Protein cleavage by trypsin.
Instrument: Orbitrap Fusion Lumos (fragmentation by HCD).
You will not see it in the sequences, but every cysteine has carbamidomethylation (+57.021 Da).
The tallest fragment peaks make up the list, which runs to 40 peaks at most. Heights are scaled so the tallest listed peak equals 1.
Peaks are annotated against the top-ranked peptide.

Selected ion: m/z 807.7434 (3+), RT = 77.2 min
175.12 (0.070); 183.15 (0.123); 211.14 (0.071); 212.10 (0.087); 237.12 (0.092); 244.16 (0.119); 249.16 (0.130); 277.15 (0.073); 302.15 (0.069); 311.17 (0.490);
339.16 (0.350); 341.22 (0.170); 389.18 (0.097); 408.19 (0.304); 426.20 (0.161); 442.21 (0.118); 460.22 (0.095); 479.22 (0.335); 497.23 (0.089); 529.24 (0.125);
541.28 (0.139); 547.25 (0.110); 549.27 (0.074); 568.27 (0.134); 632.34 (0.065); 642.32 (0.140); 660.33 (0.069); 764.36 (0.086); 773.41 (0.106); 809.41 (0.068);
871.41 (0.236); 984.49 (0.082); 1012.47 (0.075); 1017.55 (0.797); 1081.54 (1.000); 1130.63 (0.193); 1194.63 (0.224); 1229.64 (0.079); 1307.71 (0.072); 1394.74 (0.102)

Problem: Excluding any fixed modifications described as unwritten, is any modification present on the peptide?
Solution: Yes, it carries cyclisation to pyroglutamate on the N-terminus and oxidation on M20.

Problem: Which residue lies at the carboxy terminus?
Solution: The residue is arginine (R).

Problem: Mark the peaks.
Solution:
  175.12 y1
  871.41 y6
  984.49 y7
  1081.54 y8
  541.28 y8++
  1194.63 y9
  1307.71 y10
  1394.74 y11
  339.16 b4
  426.20 b5
  497.23 b6
  568.27 b7
  1017.55 y8-CH4SO
  1130.63 y9-CH4SO
  408.19 b5-H2O
  479.22 b6-H2O
  212.10 a3
  311.17 a4
  183.15 internal LP-CO
  211.14 internal LP
  249.16 internal YI-CO
  277.15 internal YI
  302.15 internal PFG
  389.18 internal PFGS
  460.22 internal PFGSA
  547.25 internal PFGSAS

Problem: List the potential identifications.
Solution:
1. [Gln->pyro-Glu]-QGAVSAAPFGSASILPISWM[Oxidation]YIR	firm, 99%

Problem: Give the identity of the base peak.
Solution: m/z 1081.54, ion y8, the last 8 residues (PISWMYIR), charge 1+.

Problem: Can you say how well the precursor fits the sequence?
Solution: The calculated value is m/z 807.7472, and the resulting error is -4.7 ppm.